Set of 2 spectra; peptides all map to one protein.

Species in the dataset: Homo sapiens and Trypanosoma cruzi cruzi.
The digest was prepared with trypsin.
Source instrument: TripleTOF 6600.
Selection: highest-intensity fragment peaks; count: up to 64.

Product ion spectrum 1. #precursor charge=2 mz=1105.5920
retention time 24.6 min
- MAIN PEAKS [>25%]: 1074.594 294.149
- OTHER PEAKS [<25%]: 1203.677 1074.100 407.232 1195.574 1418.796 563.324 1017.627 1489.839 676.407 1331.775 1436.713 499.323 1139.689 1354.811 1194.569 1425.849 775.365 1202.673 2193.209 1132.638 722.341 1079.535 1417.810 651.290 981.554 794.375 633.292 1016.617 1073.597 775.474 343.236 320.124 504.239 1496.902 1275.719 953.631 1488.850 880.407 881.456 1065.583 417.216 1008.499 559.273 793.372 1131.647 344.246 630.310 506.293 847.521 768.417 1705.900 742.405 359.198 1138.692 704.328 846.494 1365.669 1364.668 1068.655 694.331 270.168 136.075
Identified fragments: y2 at 294.149, y3 at 407.232, y4 at 506.293, y5 at 563.324, y6 at 676.407, y7 at 775.474, y10 at 1016.617, y11 at 1131.647, y12 at 1202.673, y14 at 1417.810, y15 at 1488.850, b6 at 651.290, b7 at 722.341, b8 at 793.372, b9 at 880.407, b10 at 1008.499, b11 at 1079.535, b12 at 1194.569, b14 at 1364.668, y3-CH4SO at 343.236, y5-CH4SO at 499.323, b3-H2O at 320.124, b5-H2O at 504.239, b6-H2O at 633.292, b7-H2O at 704.328, b8-H2O at 775.365, prec-CH4SO++ at 1073.597, int(GVLM[+15.9949]) at 417.216, imm(Y) at 136.075, b14 M+1 at 1365.669
Peptide candidates:
1) YSSLAEAASKADGLAVIGVLM[+15.9949]K (prob. 99%)

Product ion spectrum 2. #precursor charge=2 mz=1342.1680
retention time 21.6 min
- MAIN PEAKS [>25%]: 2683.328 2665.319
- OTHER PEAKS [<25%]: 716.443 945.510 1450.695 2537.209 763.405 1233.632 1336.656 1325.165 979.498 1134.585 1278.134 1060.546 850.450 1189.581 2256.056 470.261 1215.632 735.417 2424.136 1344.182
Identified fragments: y6 at 716.443, y8 at 945.510, y9 at 1060.546, y10 at 1189.581, y11 at 1336.656, y12 at 1450.695, b4 at 470.261, b7 at 763.405, b8 at 850.450, b10 at 1134.585, b11 at 1233.632, b21 at 2424.136, b22 at 2537.209, b9-H2O at 979.498, b11-H2O at 1215.632, a7 at 735.417, prec at 2683.328
Peptide candidates:
1) EIINVGHSFHVNFEDNDNRSVLK (prob. 99%)

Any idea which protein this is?
Carbonic anhydrase 1 (CA1, P00915, Homo sapiens).

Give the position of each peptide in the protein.
EIINVGHSFHVNFEDNDNRSVLK (59-81), YSSLAEAASKADGLAVIGVLMK (129-150).

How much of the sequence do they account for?
They cover 17% of the protein, 45 of its 261 residues.